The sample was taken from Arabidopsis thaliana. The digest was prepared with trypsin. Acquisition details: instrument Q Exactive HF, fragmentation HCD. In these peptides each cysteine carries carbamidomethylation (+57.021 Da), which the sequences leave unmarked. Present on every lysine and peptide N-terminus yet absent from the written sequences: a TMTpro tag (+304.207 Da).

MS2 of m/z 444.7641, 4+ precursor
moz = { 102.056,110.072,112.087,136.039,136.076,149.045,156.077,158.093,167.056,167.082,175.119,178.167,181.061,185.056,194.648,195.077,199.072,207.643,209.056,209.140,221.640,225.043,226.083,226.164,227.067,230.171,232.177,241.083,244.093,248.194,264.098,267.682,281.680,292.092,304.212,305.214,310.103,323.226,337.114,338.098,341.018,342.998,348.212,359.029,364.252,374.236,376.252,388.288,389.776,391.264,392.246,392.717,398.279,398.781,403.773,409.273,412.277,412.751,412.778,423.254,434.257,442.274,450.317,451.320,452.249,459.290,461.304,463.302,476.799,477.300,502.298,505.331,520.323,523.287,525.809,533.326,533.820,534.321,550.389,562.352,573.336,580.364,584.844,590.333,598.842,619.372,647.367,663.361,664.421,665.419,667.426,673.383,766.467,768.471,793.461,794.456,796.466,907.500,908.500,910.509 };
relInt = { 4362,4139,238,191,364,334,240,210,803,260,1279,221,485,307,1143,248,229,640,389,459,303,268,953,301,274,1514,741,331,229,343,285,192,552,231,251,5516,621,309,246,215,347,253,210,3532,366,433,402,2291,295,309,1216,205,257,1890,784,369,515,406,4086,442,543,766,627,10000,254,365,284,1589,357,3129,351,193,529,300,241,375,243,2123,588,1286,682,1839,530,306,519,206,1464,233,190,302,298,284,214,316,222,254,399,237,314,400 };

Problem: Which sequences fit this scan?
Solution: SKENEEK
Certainty: confident, 98%
Other candidates: none close

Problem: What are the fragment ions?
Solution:
102.056  imm(E)
226.164  y1 2+
281.680  y2-H2O 2+
305.214  cleaved tag
364.252  a1
392.246  b1
403.773  b2-H2O 2+
412.778  b2 2+
451.320  y1
477.300  b3 2+
525.809  b4-NH3 2+
534.321  b4 2+
562.352  y2-H2O
580.364  y2
590.333  b5-NH3 2+
598.842  b5 2+
663.361  b6 2+

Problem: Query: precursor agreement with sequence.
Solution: The calculated m/z comes out at 444.7634, for an error of +1.5 ppm.